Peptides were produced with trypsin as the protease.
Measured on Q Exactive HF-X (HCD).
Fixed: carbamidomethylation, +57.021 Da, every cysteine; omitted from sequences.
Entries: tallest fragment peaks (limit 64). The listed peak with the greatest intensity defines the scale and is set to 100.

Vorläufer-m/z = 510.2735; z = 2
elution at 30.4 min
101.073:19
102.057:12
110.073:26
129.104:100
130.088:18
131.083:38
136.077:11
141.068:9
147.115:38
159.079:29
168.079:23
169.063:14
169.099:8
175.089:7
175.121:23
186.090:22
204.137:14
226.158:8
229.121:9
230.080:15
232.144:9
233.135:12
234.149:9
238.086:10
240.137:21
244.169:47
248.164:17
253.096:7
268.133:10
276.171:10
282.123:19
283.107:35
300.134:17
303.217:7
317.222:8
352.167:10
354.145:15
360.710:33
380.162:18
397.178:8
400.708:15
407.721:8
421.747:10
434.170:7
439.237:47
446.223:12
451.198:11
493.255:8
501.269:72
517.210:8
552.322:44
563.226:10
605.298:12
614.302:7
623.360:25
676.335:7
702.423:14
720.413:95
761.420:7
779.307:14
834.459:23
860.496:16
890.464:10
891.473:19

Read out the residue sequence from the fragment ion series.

The neutral mass is 1018.532 Da for the 2+ precursor at m/z 510.2735.

y ladder as read from the C-terminus, with water plus a proton (19.018) as the base:
y1 175.121: +156.103 = R
y2 276.171: +101.050 = T
y3 439.237: +163.066 = Y
y4 552.322: +113.085 = L/I
y5 623.360: +71.038 = A
y6 720.413: +97.053 = P
y7 834.459: +114.046 = N
y8 891.473: +57.014 = G
From the final y ion to the full peptide (MH+): 128.07 = Q

From a start of one proton (1.007), the b ions read from the N-terminal end:
b2 186.090: +185.083 = a gap consistent with A + N, or G + Q
b3 300.134: +114.044 = N

Spectrum assigned to QGNPAIYTR (calc. 1018.520 Da). The mass differences alone cannot distinguish L from I.

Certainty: almost certain
Assigned peaks: 101.073 -> a1, 136.077 -> imm. Y, 168.079 -> b2-18, 169.063 -> b2-17, 169.099 -> internal PA, 175.121 -> y1, 186.090 -> b2, 276.171 -> y2, 282.123 -> b3-18, 283.107 -> b3-17, 300.134 -> b3, 360.710 -> y6(2+), 380.162 -> b4-17, 439.237 -> y3, 451.198 -> b5-17, 501.269 -> precursor-18(2+), 552.322 -> y4, 623.360 -> y5, 720.413 -> y6, 834.459 -> y7, 891.473 -> y8